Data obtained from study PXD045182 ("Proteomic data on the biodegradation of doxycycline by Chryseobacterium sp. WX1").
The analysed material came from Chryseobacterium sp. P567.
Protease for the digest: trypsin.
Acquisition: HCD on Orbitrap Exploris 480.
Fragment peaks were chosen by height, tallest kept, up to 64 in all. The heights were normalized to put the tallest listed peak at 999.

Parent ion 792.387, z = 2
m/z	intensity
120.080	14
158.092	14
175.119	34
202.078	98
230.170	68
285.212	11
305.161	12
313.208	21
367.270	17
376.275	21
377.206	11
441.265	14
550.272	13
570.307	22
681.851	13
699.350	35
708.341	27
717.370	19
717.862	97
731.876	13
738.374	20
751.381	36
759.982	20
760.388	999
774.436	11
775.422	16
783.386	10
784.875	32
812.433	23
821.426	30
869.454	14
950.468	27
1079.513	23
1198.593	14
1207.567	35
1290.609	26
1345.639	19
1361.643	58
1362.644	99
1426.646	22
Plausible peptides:
* (+229.16)-M(+15.99)QEEIGTGGGGFR, fairly confident, 90%
Modified residues: a TMT 6/10/11-plex tag on the N-terminus and oxidation on M1
Chemical formula: C63[13C]4H107N18[15N]O23S
Theoretical neutral mass: 1582.7612 Da
Intensity explained: 68%
Bonds covered: 7 of 12
Annotation:
120.080	14	F immonium
158.092	14	y1-NH3
175.119	34	y1
202.078	98	?
230.170	68	cleaved tag
285.212	11	?
305.161	12	y2-NH3
313.208	21	?
367.270	17	?
376.275	21	?
377.206	11	b1
441.265	14	b2-CH4SO
550.272	13	y6
570.307	22	b3-CH4SO
681.851	13	?
699.350	35	b4-CH4SO
708.341	27	y8
717.370	19	?
717.862	97	?
731.876	13	?
738.374	20	?
751.381	36	?
759.982	20	?
760.388	999	precursor-CH4SO++
774.436	11	?
775.422	16	?
783.386	10	precursor-H2O++
784.875	32	?
812.433	23	b5-CH4SO
821.426	30	y9
869.454	14	b6-CH4SO
950.468	27	y10
1079.513	23	y11
1198.593	14	b11-CH4SO
1207.567	35	y12
1290.609	26	?
1345.639	19	?
1361.643	58	?
1362.644	99	?
1426.646	22	?